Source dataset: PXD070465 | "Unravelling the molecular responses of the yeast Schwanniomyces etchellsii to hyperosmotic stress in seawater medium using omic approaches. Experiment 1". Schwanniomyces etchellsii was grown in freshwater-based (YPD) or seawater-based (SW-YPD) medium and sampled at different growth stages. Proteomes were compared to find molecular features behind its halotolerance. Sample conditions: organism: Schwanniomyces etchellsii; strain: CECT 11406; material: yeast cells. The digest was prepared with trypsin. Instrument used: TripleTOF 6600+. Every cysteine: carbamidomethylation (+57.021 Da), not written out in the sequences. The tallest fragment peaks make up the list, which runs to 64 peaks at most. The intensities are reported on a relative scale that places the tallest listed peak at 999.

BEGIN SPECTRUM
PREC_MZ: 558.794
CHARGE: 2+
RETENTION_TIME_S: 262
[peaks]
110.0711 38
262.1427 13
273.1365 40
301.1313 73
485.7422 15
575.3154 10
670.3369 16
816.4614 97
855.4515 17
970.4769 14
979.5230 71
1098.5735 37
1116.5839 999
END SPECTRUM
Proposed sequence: HYGALQGKDK
Match confidence: firm, 99%
Bonds covered: 6 of 9
Marked peaks: 1116.5839 precursor, 816.4614 y8, 301.1313 b2, 979.5230 y9, 273.1365 a2, 110.0711 imm H, 855.4515 b8, 670.3369 b6, 485.7422 b9++, 970.4769 b9, 262.1427 y2, 575.3154 y5